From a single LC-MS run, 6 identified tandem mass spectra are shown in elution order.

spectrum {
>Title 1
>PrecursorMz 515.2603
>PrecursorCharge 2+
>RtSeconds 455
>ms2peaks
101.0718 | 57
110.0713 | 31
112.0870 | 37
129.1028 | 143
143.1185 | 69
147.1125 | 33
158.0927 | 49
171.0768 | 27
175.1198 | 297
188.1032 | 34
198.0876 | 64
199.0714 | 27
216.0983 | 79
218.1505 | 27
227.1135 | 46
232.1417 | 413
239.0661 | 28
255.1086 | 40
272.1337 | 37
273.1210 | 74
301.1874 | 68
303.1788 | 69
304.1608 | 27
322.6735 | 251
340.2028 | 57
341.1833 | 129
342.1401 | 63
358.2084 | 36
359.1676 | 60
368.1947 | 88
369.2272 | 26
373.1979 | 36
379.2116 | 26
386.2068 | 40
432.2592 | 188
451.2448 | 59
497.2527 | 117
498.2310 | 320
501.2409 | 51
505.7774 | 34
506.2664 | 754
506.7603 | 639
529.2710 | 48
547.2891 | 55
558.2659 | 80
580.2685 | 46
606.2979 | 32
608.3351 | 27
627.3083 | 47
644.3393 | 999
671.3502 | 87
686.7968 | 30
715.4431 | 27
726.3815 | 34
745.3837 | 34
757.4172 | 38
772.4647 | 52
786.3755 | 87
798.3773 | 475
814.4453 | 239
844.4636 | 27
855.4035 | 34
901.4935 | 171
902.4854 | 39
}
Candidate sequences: {"SRDLGPGDGR": "99%"}
What each peak is: Imm-R-NH3 112.0870 | y(1)-NH3 158.0927 | y(1) 175.1198 | b(2)-NH3 227.1135 | y(2) 232.1417 | b(3)-NH3 342.1401 | b(3) 359.1676 | y(5) 501.2409 | b(5) 529.2710 | y(6) 558.2659 | y(7) 671.3502 | y(8) 786.3755 | b(8) 798.3773 | b(9) 855.4035

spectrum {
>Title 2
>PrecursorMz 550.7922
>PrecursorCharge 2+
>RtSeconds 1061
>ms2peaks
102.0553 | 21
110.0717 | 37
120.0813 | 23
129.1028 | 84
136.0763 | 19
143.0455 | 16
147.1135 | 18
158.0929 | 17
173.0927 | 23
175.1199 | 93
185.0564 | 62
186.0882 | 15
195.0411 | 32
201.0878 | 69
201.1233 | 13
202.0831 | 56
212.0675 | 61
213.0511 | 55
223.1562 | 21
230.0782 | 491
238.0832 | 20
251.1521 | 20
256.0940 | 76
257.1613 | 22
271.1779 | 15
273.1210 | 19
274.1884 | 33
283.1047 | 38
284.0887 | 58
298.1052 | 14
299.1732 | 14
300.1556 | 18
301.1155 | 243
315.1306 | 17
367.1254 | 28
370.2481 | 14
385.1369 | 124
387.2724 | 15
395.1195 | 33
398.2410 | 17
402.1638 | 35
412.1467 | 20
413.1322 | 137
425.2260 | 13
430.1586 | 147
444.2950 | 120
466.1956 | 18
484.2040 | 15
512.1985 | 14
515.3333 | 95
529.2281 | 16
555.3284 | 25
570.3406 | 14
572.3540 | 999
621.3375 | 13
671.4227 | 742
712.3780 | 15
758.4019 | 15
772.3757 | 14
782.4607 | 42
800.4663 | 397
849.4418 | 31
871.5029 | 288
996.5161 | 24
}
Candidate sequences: {"DNAEVGAGIVR": "99%"}
What each peak is: Imm-E 102.0553 | y(1)-NH3 158.0929 | internal AE-CO 173.0927 | y(1) 175.1199 | internal NA 186.0882 | internal AE 201.0878 | a(2) 202.0831 | b(2)-H2O 212.0675 | b(2)-NH3 213.0511 | b(2) 230.0782 | y(2)-NH3 257.1613 | a(3) 273.1210 | y(2) 274.1884 | b(3)-H2O 283.1047 | b(3)-NH3 284.0887 | internal GAGI 299.1732 | internal AEV 300.1556 | b(3) 301.1155 | internal NAE 315.1306 | y(3)-NH3 370.2481 | y(3) 387.2724 | a(4) 402.1638 | b(4)-H2O 412.1467 | b(4)-NH3 413.1322 | b(4) 430.1586 | y(4) 444.2950 | b(5)-NH3 512.1985 | y(5) 515.3333 | b(5) 529.2281 | y(6)-NH3 555.3284 | y(6) 572.3540 | y(7) 671.4227 | y(8)-H2O 782.4607 | y(8) 800.4663 | y(9) 871.5029

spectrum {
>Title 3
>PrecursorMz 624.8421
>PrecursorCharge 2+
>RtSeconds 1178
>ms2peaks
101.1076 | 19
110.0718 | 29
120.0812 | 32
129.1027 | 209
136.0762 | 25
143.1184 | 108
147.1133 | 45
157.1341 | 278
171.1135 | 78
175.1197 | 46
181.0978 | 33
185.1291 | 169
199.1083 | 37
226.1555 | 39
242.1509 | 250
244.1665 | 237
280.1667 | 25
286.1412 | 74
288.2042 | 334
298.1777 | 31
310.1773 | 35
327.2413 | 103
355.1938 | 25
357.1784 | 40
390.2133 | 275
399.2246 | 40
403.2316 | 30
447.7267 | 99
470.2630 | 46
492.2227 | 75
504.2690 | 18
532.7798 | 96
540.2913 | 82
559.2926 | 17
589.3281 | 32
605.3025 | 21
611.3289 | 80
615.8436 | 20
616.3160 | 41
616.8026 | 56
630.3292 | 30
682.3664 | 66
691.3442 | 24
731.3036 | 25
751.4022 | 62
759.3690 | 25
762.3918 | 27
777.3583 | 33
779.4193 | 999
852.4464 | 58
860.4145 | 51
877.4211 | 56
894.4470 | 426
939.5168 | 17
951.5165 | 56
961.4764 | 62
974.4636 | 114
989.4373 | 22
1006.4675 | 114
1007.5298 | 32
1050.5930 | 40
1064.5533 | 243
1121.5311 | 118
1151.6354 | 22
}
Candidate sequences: {"ALGIDPAAHDIR": "99%"}
What each peak is: Imm-H 110.0718 | internal LG-CO 143.1184 | a(2) 157.1341 | internal LG 171.1135 | y(1) 175.1197 | b(2) 185.1291 | b(3) 242.1509 | internal GID 286.1412 | y(2) 288.2042 | y(7)++ 390.2133 | internal LGID 399.2246 | y(3) 403.2316 | y(8)++ 447.7267 | b(5) 470.2630 | internal PAAHD 492.2227 | y(9)++ 504.2690 | y(10)++ 532.7798 | y(4) 540.2913 | y(11)++ 589.3281 | internal PAAHDI 605.3025 | y(5) 611.3289 | y(6) 682.3664 | y(7)-NH3 762.3918 | y(7) 779.4193 | y(8)-NH3 877.4211 | y(8) 894.4470 | b(10) 961.4764 | y(9) 1007.5298 | y(10) 1064.5533
Likely co-fragmented peptide: KFNTEAWEPK (2+, m/z 625.32): y(1) 147.1133 | y(2) 244.1665 | y(4) 559.2926 | y(5) 630.3292 | b(6) 691.3442 | y(6) 759.3690 | y(7) 860.4145 | y(8) 974.4636 | b(8) 1006.4675 | y(9) 1121.5311

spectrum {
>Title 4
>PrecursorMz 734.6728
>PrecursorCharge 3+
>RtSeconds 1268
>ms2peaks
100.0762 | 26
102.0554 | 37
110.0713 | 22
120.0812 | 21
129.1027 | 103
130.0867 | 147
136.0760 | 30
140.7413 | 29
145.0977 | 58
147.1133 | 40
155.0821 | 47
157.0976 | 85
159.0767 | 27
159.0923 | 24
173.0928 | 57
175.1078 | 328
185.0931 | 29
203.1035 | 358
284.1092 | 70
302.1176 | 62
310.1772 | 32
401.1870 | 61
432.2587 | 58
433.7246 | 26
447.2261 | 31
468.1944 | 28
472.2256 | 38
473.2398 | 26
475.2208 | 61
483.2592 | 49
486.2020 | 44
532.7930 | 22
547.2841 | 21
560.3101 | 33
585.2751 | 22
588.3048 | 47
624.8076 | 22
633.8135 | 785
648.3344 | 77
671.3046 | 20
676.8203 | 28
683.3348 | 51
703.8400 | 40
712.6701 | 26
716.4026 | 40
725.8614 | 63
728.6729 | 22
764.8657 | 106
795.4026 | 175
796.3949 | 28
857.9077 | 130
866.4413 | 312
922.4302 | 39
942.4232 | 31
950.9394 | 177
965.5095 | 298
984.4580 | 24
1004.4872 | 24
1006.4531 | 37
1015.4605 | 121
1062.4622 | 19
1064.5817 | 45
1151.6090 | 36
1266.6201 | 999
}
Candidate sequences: {"ATEGEWYNEAHRGEVYYK": "99%"}
What each peak is: Imm-E 102.0554 | Imm-H 110.0713 | y(1)-H2O 129.1027 | y(1)-NH3 130.0867 | Imm-Y 136.0760 | a(2) 145.0977 | y(1) 147.1133 | b(2)-H2O 155.0821 | Imm-W 159.0923 | b(2) 173.0928 | y(2) 310.1772 | y(3) 473.2398 | y(11)++ 683.3348 | p-H2O+++ 728.6729 | y(12)++ 764.8657 | y(13)++ 857.9077 | y(14)++ 922.4302 | y(15)-NH3++ 942.4232 | y(15)++ 950.9394 | y(16)-H2O++ 1006.4531 | y(16)++ 1015.4605

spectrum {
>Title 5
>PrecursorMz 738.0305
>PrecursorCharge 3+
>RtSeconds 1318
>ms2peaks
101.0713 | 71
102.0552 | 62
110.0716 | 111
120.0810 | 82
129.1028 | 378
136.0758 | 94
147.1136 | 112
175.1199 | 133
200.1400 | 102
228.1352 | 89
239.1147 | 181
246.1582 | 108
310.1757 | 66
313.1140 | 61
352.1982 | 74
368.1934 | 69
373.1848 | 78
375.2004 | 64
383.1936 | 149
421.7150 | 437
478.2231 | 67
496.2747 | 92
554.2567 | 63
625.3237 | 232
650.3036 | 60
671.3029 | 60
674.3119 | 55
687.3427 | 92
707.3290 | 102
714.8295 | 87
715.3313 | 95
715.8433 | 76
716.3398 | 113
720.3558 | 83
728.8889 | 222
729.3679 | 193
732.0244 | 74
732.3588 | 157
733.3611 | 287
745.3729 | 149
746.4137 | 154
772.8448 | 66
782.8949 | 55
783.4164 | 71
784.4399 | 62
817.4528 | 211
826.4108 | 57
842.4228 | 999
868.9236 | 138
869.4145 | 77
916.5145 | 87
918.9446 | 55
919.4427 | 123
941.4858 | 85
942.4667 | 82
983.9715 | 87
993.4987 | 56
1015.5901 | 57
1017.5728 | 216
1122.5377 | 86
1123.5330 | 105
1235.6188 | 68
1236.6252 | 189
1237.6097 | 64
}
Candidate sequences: {"QVSAPSGEQATSQVPPEVMNR": "90%"}
What each peak is: a(1) 101.0713 | Imm-E 102.0552 | y(1) 175.1199 | a(2) 200.1400 | b(2) 228.1352 | b(4)-H2O 368.1934 | y(6)++ 373.1848 | y(7)++ 421.7150 | y(13)-NH3++ 720.3558 | p-H2O+++ 732.0244 | p-NH3+++ 732.3588 | y(6) 745.3729 | y(7) 842.4228 | y(8) 941.4858 | y(19)-H2O++ 983.9715

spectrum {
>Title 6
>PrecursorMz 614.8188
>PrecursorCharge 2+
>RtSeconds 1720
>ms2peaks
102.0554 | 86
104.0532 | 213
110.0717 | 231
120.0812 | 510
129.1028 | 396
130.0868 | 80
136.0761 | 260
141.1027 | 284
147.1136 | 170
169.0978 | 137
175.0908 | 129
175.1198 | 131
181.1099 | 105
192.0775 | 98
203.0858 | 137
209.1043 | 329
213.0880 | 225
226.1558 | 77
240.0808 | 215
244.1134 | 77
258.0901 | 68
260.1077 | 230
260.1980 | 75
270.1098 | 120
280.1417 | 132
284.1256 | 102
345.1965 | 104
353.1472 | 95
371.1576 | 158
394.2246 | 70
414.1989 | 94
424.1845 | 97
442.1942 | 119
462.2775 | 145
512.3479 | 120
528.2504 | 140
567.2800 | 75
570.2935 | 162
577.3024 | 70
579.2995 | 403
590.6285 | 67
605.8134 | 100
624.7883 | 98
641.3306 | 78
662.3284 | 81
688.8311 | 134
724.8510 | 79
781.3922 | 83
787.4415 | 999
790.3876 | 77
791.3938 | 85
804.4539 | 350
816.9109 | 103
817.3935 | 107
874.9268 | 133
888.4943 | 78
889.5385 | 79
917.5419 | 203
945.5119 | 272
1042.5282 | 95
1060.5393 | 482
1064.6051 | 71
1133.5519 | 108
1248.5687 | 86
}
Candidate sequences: {"APDGTPLDAMIK": "99%"}
What each peak is: Imm-M 104.0532 | y(1)-H2O 129.1028 | y(1)-NH3 130.0868 | a(2) 141.1027 | y(1) 147.1136 | b(2) 169.0978 | y(2) 260.1980 | internal PDG 270.1098 | b(3) 284.1256 | internal PDGT 371.1576 | y(7)++ 394.2246 | a(5) 414.1989 | b(5)-H2O 424.1845 | b(5) 442.1942 | y(4) 462.2775 | internal PLDAM 528.2504 | y(11)-H2O++ 570.2935 | y(5) 577.3024 | y(11)++ 579.2995 | p-H2O++ 605.8134 | y(7) 787.4415 | y(8) 888.4943 | y(9) 945.5119 | y(10)-H2O 1042.5282 | y(10) 1060.5393

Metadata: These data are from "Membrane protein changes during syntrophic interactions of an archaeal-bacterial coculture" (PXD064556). Organisms in this study: Nitratidesulfovibrio vulgaris str. Hildenborough and Methanococcus maripaludis S2. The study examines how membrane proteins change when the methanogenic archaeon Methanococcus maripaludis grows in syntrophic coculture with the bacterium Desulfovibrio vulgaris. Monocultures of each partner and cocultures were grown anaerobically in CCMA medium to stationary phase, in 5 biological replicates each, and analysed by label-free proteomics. The sample: material: whole cells; medium: CCMA medium, anaerobic, 37 °C; time: stationary phase. Proteins were subjected to digestion with trypsin. The mass spectrometer used was Orbitrap Exploris 480, with HCD as the fragmentation method.